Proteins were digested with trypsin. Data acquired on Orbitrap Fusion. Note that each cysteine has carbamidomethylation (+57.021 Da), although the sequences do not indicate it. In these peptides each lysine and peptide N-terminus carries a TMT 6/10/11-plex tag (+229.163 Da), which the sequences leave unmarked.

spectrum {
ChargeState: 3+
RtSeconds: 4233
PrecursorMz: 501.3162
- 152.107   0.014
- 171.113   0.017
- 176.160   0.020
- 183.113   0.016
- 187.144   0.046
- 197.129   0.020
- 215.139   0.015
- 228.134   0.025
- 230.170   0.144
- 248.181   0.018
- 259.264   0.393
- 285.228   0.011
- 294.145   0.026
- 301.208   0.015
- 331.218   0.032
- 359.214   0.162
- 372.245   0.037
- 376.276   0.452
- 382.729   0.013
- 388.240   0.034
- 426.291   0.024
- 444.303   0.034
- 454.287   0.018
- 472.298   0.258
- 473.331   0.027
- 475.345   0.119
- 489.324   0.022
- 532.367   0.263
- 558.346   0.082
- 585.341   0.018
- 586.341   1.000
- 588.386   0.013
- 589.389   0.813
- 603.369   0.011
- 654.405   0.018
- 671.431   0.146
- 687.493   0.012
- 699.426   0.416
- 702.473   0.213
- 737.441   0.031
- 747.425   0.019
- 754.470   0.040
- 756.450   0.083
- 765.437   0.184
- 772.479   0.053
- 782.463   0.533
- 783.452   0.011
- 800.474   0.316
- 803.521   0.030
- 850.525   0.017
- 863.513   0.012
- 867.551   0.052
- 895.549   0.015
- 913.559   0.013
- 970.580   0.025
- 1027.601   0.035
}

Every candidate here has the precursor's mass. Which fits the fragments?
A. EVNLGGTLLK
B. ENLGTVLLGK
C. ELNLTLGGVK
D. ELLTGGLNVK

Answer: C
Matched b and y ions by option: 2 for A, 3 for B, 14 for C and 9 for D.

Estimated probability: 99%
Ion assignments: b3 = 586.34, y4 = 589.39, b5-H2O = 782.46, y1 = 376.28, b4 = 699.43, b5 = 800.47, y3 = 532.37, b2 = 472.30, y5 = 702.47, b1 = 359.21, a4 = 671.43, tag ion = 230.17, y2 = 475.35, a3 = 558.35, a5 = 772.48, int LT-CO = 187.14, b8 = 1027.60, a2 = 444.30, a1 = 331.22, y6 = 803.52, b7 = 970.58, int LN = 228.13, int LT-H2O = 197.13, b2-H2O = 454.29, int LG = 171.11, int LT = 215.14, b6-H2O = 895.55, b6 = 913.56, b5-NH3 = 783.45